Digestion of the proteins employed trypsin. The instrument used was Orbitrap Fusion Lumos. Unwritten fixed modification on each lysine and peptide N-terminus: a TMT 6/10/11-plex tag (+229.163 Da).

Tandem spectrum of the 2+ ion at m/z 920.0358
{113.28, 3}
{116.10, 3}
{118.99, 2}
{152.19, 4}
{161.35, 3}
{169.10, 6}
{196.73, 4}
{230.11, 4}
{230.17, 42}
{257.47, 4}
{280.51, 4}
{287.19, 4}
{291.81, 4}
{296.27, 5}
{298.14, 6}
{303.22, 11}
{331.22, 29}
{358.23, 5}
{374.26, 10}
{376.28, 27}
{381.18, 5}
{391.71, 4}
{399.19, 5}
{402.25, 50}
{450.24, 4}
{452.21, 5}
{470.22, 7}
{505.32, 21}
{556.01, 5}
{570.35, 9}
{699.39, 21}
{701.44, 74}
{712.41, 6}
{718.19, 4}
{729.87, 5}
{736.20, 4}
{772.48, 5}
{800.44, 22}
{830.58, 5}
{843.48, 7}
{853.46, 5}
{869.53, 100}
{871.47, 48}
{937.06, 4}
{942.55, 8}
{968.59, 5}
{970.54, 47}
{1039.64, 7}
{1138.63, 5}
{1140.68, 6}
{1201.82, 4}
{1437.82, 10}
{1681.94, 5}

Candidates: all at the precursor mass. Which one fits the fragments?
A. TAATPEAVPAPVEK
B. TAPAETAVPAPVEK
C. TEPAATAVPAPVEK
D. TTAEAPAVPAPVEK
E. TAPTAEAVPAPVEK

Choice B (TAPAETAVPAPVEK). b and y ions matched in the spectrum: 14 for A, 17 for B, 14 for C, 12 for D and 14 for E.

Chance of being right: 99%
Annotation: 376.28 is y1, 505.32 is y2, 701.44 is y4, 772.48 is y5, 869.53 is y6, 968.59 is y7, 1039.64 is y8, 1140.68 is y9, 1437.82 is y12, 331.22 is b1, 402.25 is b2, 570.35 is b4, 699.39 is b5, 800.44 is b6, 871.47 is b7, 970.54 is b8, 1138.63 is b10, 853.46 is b7-H2O, 303.22 is a1, 374.26 is a2, 843.48 is a7, 942.55 is a8, 169.10 is int(AP), 298.14 is int(PAE), 399.19 is int(PAET), 470.22 is int(PAETA), 230.17 is tag ion